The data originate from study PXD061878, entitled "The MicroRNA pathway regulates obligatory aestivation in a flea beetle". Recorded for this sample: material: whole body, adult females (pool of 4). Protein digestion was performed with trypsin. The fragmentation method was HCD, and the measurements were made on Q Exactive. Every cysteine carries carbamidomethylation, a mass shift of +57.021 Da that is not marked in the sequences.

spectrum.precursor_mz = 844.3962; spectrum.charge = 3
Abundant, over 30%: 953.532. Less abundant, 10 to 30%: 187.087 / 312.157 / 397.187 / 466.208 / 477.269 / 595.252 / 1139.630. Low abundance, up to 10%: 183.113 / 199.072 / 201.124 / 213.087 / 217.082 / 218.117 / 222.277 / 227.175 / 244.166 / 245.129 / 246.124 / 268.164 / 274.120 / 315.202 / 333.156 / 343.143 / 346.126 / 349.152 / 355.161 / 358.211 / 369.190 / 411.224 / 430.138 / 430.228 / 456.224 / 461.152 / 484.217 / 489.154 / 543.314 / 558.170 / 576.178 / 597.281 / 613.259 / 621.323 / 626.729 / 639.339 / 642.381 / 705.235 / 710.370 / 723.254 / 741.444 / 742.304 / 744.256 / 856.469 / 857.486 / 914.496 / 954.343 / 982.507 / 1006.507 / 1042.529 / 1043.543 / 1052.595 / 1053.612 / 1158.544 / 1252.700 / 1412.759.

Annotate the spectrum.
953.532 y(9); 477.269 y(9)²⁺; 397.187 b(3); 1139.630 y(11); 466.208 b(4)-H2O; 312.157 VPD internal; 595.252 b(5)-H2O; 199.072 SE-H2O internal; 411.224 VPDV internal; 244.166 y(2); 213.087 PD internal; 1052.595 y(10); 484.217 b(4); 642.381 y(6); 741.444 y(7); 430.228 y(4); 856.469 y(8); 1252.700 y(12); 315.202 y(3); 543.314 y(5); 183.113 a(2); 217.082 SE internal; 742.304 b(6); 246.124 WS-CO internal; 201.124 LS internal; 369.190 a(3); 274.120 WS internal; 954.343 b(8)-H2O; 346.126 SEE internal; 456.224 a(4); 613.259 b(5); 1412.759 y(13); 461.152 SEED internal

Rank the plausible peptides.
1. (-17.03)-QVWSEEDDFCLSVPDVVIDAPK [99%]

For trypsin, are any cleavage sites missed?
No missed sites.

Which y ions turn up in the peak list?
y2, y3, y4, y5, y6, y7, y8, y9, y10, y11, y12 and y13.

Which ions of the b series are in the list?
b3, b4, b5 and b6.

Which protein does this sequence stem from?
Transglutaminase-like domain-containing protein (PSYICH_LOCUS9563, A0A9P0CZB0), residues 598 to 619.